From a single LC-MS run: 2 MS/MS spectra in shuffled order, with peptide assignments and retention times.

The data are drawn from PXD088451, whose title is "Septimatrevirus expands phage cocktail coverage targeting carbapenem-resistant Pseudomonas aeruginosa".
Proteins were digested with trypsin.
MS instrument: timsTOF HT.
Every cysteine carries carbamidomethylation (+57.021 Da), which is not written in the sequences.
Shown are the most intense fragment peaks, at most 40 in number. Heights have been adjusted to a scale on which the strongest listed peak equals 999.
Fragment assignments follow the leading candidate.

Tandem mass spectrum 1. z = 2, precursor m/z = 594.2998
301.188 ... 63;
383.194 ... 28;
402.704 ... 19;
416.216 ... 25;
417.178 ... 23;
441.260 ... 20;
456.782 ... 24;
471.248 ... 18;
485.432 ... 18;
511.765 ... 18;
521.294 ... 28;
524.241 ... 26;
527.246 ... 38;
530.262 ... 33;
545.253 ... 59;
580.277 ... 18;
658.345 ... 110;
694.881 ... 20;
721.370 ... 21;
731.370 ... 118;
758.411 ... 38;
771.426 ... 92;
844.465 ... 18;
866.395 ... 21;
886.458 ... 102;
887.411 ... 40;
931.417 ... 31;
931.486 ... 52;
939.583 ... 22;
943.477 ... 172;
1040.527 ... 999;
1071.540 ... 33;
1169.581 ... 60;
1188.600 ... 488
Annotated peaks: 301.188 is y3+ | 416.216 is y4+ | 545.253 is y5+ | 658.345 is y6+ | 771.426 is y7+ | 886.458 is y8+ | 943.477 is y9+ | 1040.527 is y10+ | 417.178 is b4+ | 530.262 is b5+ | 887.411 is b8+ | 527.246 is y5-H2O+ | 511.765 is y10-H2O++ | 383.194 is int PGDL | 471.248 is int DLIE
Top candidate: FPGDLIEDGPK
Assignment confidence: 99%
Other contenders: nothing close
Retention time: 61.1 min

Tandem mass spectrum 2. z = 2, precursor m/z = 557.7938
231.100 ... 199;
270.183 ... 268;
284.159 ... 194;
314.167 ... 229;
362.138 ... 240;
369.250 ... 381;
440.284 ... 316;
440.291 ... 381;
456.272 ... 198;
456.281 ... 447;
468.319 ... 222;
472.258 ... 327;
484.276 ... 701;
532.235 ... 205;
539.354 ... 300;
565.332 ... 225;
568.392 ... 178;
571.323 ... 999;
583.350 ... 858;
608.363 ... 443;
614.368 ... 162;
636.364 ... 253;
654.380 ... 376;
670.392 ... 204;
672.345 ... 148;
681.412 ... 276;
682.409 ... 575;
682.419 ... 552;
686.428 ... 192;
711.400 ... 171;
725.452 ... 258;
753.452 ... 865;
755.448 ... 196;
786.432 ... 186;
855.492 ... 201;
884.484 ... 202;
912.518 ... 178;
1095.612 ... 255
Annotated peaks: 231.100 is y2+ | 362.138 is y3+ | 532.235 is y5+ | 314.167 is b3+ | 484.276 is b5+ | 583.350 is b6+ | 682.409 is b7+ | 753.452 is b8+ | 884.484 is b9+ | 565.332 is b6-H2O+ | 456.281 is a5+ | 725.452 is a8+ | 270.183 is int VGL | 369.250 is int VVGL
Top candidate: DVVGLVVAMPD
Assignment confidence: 99%
Other contenders: nothing close
Retention time: 84.5 min